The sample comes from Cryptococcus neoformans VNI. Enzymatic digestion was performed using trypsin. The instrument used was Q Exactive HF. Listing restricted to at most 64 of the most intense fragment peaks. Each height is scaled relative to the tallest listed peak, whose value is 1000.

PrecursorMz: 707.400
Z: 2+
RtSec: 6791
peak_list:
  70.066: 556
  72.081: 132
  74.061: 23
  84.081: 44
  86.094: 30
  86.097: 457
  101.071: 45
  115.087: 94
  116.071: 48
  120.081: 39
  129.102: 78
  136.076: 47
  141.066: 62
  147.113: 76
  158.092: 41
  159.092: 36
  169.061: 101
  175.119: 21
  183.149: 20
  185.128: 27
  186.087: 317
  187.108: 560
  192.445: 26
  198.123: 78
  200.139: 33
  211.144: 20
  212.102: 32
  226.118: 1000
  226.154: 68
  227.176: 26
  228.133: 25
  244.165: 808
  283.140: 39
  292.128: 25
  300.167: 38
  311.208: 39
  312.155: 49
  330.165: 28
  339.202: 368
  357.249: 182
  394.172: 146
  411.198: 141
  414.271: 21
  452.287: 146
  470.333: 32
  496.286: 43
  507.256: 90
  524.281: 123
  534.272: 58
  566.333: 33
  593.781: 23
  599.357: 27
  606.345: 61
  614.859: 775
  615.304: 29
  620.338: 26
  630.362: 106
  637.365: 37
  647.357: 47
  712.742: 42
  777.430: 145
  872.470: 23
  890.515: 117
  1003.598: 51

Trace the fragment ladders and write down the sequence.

For the precursor at m/z 707.400 in charge state 2+, the neutral mass is 1412.785 Da.

We read the y series from the C-terminus, starting from water plus a proton (19.018):
y1 147.113: +128.095 = K
y2 244.165: +97.052 = P
y3 357.249: +113.084 = L/I
y4 470.333: +113.084 = L/I
y5 630.362: +160.029 = C(+57.02)
y6 777.430: +147.068 = F
y7 890.515: +113.085 = L/I
y8 1003.598: +113.083 = L/I
Delta (MH+ - last y): 410.19 = a gap of unknown composition

From the N-terminus, the b series, with one proton (1.007) as its origin:
b2 186.087: +185.080 = tentatively A + N, or G + Q, order unknown
b3 283.140: +97.053 = P
b4 411.198: +128.058 = Q
b5 524.281: +113.083 = L/I
b6 637.365: +113.084 = L/I

Putting the steps together: <gap 185.080>PQLLFC(cam)LLPK. This is not a full sequence. L = Leu or Ile.

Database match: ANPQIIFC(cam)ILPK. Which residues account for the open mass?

Gap 185.080 -> AN (185.080)
Total: 1412.785 Da calculated, 1412.785 Da from the precursor.

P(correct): 99%
Peak assignments: internal-PQ = 226.118 | y2 = 244.165 | y10^2 = 614.859 | imm. P = 70.066 | imm. L/I = 86.097 | internal-PQI = 339.202 | b2 = 186.087 | y3 = 357.249 | b4-NH3 = 394.172 | internal-PQII = 452.287 | y6 = 777.430 | b4 = 411.198 | b5 = 524.281 | y7 = 890.515 | y5 = 630.362 | b2-NH3 = 169.061 | b5-NH3 = 507.256 | internal-PQ-CO = 198.123 | y1-H2O = 129.102 | y1 = 147.113 | y2-H2O = 226.154 | y10-NH3^2 = 606.345 | internal-IIFC(cam) = 534.272 | y8 = 1003.598 | imm. Q = 101.071 | imm. K-NH3 = 84.081 | a5 = 496.286 | a2 = 158.092 | imm. F = 120.081 | b3 = 283.140 | b6 = 637.365 | y9^2 = 566.333 | y4 = 470.333 | internal-NP = 212.102 | internal-PQIIF = 599.357 | internal-II = 227.176 | b6-NH3 = 620.338 | internal-LP = 211.144 | internal-LP-CO = 183.149